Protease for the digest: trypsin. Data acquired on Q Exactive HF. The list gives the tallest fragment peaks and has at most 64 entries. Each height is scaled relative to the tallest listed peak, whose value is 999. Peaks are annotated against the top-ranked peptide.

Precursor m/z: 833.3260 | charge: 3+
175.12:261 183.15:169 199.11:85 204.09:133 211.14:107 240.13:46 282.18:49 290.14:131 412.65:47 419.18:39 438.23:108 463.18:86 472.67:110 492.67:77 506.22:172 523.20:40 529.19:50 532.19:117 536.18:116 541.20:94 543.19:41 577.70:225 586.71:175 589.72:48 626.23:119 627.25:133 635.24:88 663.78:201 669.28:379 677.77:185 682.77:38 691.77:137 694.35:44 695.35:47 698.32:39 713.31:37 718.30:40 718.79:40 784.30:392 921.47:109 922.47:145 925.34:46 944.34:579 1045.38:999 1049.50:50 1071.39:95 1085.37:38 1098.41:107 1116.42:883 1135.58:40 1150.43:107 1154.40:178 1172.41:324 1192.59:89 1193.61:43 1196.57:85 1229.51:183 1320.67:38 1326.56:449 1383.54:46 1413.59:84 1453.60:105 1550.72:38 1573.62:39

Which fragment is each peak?
175.12 (y1 +R), 290.14 (y2 +D), 419.18 (y3 +E), 506.22 (y4 +S), 669.28 (y5 +Y), 784.30 (y6 +D), 944.34 (y7 +C[Carbamidomethyl]), 472.67 (y7^2), 1045.38 (y8 +T), 523.20 (y8^2), 1116.42 (y9 +A), 1229.51 (y10 +L), 1326.56 (y11 +P), 663.78 (y11^2), 1413.59 (y12 +S), 1573.62 (y13 +C[Carbamidomethyl]), 1150.43 (y19^2), 199.11 (b2 +TP), 925.34 (b8), 463.18 (b8^2), 1085.37 (b9 +C[Carbamidomethyl]), 543.19 (b9^2), 1172.41 (b10 +S), 586.71 (b10^2), 635.24 (b11^2 +P), 691.77 (b12^2 +L), 1453.60 (b13 +A), 1098.41 (y9-H2O), 1154.40 (b10-H2O), 577.70 (b10-H2O^2), 626.23 (b11-H2O^2), 682.77 (b12-H2O^2), 718.30 (b13-H2O^2), 718.79 (b13-NH3^2), 183.15 (int(PL-CO)), 211.14 (int(PL)), 282.18 (int(PLA))

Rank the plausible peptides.
TPC[Carbamidomethyl]DQAHDC[Carbamidomethyl]SPLATC[Carbamidomethyl]DYSEDR (high)